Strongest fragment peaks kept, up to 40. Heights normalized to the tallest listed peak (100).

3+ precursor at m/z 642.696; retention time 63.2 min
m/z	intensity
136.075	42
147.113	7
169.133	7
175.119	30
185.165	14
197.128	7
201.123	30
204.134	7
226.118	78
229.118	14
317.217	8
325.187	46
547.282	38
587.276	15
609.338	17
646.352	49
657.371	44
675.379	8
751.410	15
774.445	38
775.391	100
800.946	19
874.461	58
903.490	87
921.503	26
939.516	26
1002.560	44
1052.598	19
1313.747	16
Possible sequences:
#1 VPQVSTPTLVEVSRN(deam)LGK selected as M+1 [0.90]
Formula: C84H145N23O28
Cleavages seen: 12 of 17
From protein: Albumin (ALB, P02768)
Protein positions: 439-456
Measured neutral mass: 1925.066 Da (M+1 peak)
Order not fixed by the main ion series: S5-T6, P7-L9, S13-N15
Identified fragments:
- y1, 147.11
- a2, 169.13
- b2, 197.13
- y2, 204.13
- y3, 317.22
- b3, 325.19
- y17^3, 609.34
- y12^2, 657.37
- y6, 675.38
- y14^2, 751.41
- y7, 774.45
- y15^2, 800.95
- y8, 903.49
- y9, 1002.56
- y12, 1313.75

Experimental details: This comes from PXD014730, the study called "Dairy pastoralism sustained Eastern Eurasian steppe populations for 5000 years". This sample is of Homo sapiens origin. Ancient dental calculus from individuals at archaeological sites in the Eastern Eurasian steppe was analysed by shotgun proteomics to detect dietary milk proteins. The aim was to date the onset of ruminant and horse dairying across about 5000 years. Protein digestion was performed with trypsin. The spectra were recorded on Q Exactive.